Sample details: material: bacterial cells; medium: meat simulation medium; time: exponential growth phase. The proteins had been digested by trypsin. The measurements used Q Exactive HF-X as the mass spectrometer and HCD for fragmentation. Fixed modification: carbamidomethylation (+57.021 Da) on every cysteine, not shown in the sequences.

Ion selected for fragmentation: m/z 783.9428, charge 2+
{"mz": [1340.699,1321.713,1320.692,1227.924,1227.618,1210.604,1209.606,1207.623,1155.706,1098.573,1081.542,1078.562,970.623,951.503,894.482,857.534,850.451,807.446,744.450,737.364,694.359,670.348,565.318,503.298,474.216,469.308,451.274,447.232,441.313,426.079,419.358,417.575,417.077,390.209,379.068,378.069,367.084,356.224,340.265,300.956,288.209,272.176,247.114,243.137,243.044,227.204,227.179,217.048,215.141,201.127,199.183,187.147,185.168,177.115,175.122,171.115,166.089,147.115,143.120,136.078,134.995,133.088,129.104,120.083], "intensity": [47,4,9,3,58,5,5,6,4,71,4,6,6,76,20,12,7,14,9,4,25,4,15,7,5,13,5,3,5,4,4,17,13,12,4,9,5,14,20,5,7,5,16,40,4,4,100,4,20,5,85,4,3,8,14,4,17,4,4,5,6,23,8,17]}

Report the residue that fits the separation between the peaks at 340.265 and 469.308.
The separation is 129.043, consistent with glutamate (E) at residue mass 129.043.

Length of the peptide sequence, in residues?
13 residues.

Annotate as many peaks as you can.
227.179 (b2), 199.183 (a2), 951.503 (y8), 1098.573 (y9), 1227.618 (y10), 1340.699 (y11), 243.137 (internal IE), 694.359 (y5), 894.482 (y7), 215.141 (internal IE-CO), 340.265 (b3), 120.083 (imm F), 565.318 (y4), 175.122 (y1), 356.224 (internal IIE), 807.446 (y6), 469.308 (b4), 390.209 (internal IEF), 503.298 (internal IIEF), 288.209 (y2), 1210.604 (y10-H2O M+1), 1209.606 (y10-H2O), 451.274 (y3), 201.127 (internal SI), 441.313 (a4), 136.078 (imm Y), 1081.542 (y9-NH3), 447.232 (internal IEFG)

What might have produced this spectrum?
IIIEFGSIENYLR
Confidence: confident

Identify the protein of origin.
3-methyl-adenine DNA glycosylase I, constitutive (tag, A0A1D2K642, Brochothrix thermosphacta), residues 106 to 118.

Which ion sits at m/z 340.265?
Ion b3 is the peak at m/z 340.265: the first 3 residues (III), charge 1+.

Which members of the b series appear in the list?
b2, b3 and b4.

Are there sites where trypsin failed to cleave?
The peptide contains none.